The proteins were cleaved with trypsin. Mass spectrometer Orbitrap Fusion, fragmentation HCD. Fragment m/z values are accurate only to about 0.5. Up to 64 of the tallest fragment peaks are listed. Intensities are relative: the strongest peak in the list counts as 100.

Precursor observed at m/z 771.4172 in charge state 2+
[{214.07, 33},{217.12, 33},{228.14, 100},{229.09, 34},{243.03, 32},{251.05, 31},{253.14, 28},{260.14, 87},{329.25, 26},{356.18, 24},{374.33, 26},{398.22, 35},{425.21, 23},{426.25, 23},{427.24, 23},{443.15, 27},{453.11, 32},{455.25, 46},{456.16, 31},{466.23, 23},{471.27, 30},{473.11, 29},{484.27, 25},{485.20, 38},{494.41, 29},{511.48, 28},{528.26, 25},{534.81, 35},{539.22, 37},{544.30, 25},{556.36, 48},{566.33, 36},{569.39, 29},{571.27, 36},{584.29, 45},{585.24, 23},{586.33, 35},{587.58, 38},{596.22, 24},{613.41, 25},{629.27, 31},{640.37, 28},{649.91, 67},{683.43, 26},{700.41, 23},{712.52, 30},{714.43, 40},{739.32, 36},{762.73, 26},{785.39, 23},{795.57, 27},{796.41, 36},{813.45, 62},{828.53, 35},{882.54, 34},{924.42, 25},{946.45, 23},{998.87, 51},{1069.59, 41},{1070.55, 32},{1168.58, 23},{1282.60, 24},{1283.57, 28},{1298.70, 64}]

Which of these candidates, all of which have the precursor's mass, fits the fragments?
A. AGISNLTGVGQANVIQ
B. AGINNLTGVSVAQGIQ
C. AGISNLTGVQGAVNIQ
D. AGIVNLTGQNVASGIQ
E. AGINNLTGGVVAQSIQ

The peptide is AGISNLTGVQGAVNIQ (C). Compare the matched b and y ions: 12 for A, 3 for B, 14 for C, 3 for D and 3 for E.

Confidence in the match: 0.98
Peak assignments: 214.07 is a3, 260.14 is y2, 329.25 is b4, 356.18 is y3-H2O, 374.33 is y3, 425.21 is b5-H2O, 426.25 is b5-NH3, 443.15 is b5, 455.25 is y4-H2O, 528.26 is a6, 544.30 is y5, 556.36 is b6, 640.37 is b7-NH3, 714.43 is b8, 762.73 is parent-H2O 2+, 795.57 is b9-H2O, 813.45 is b9, 828.53 is y8, 924.42 is b10-NH3, 1069.59 is b12, 1070.55 is b12 iso1, 1168.58 is b13